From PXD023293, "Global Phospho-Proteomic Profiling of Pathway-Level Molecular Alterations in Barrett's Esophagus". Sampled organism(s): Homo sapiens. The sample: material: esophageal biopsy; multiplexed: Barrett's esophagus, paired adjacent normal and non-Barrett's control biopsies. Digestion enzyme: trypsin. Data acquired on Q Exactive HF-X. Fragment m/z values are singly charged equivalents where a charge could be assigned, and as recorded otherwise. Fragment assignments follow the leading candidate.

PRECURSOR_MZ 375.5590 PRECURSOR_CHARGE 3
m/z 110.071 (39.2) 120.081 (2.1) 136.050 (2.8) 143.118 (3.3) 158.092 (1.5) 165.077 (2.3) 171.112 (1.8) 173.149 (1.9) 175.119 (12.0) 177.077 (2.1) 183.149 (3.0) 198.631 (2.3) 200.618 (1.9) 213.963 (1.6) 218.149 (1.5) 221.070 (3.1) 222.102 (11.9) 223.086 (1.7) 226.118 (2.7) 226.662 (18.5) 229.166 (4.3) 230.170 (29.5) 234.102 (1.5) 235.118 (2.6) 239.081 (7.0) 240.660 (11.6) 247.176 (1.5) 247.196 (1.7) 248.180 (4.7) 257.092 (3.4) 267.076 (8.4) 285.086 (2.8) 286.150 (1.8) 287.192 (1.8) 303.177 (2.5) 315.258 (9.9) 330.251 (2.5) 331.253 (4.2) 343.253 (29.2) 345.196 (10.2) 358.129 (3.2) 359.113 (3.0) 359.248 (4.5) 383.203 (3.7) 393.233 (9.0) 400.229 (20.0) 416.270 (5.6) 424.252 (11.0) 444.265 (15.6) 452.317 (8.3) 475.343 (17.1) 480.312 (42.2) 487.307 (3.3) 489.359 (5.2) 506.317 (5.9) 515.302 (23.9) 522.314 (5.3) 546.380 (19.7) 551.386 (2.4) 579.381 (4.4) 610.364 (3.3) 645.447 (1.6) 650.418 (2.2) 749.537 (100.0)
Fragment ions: 175.119 is y1 +R; 303.177 is y2 +Q; 400.229 is y3 +P; 200.618 is y3++; 610.364 is y5 +PL; 345.196 is b1 +(tmt)-D; 444.265 is b2 +V; 515.302 is b3 +A; 158.092 is y1-NH3; 286.150 is y2-NH3; 383.203 is y3-NH3; 416.270 is a2; 487.307 is a3; 230.170 is cleaved tag
Hits:
#1 (tmt)-DVAPLPQR	0.95
PTMs: a TMT 6/10/11-plex tag on the N-terminus | Chemical formula: C47[13C]4H86N13[15N]O14 | Monoisotopic mass: 1123.6552 Da | Precursor mass error: -0.1 ppm | Share of listed intensity explained: 23% | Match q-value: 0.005 | Taxon: Homo sapiens | Measured neutral mass: 1123.655 Da | Order not fixed by the main ion series: P4-L5